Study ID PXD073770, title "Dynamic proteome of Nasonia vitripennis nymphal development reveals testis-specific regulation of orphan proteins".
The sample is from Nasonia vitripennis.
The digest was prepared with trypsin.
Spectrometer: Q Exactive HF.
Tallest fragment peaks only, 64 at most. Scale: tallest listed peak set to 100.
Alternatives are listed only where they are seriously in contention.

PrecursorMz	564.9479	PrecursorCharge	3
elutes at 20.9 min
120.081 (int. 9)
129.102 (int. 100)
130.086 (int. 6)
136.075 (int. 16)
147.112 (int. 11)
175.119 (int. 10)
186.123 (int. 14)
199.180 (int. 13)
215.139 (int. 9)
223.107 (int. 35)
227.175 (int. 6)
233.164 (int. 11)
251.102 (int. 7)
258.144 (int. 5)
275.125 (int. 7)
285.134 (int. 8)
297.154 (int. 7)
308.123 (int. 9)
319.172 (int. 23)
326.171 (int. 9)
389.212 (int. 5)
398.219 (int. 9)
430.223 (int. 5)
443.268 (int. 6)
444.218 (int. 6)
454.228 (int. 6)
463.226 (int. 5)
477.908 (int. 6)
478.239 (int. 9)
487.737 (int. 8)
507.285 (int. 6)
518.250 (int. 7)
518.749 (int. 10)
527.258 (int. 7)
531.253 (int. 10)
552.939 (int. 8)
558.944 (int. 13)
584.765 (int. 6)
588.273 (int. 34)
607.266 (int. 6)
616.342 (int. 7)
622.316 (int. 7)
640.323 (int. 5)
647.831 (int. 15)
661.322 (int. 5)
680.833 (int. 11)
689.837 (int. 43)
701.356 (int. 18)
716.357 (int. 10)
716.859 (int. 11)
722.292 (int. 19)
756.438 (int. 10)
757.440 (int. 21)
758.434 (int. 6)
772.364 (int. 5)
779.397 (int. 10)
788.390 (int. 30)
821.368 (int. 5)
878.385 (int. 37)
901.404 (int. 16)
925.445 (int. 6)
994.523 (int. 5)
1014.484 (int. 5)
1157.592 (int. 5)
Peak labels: 175.119: y1; 319.172: y3; 531.253: y5; 588.273: y6; 701.356: y7; 788.390: y8; 925.445: y9; 463.226: y9^2; 527.258: y10^2; 584.765: y11^2; 689.837: y13^2; 640.323: b6; 716.357: b14^2; 454.228: y9-18^2; 518.250: y10-18^2; 518.749: y10-17^2; 680.833: y13-18^2; 297.154: b3-18; 507.285: b5-18; 622.316: b6-18; 444.218: b8-18^2; 487.737: b9-18^2; 558.944: prec-18^3; 258.144: internal SLG; 326.171: internal PLD; 716.859: b14^2 13C
Suggested sequence: EGKPLDQHSLGPDGSR [confident, 99%]
Formula: C70H113N23O26 | Mass error: -0.5 ppm | Explained intensity: 39% | Bond coverage: 11 of 15 | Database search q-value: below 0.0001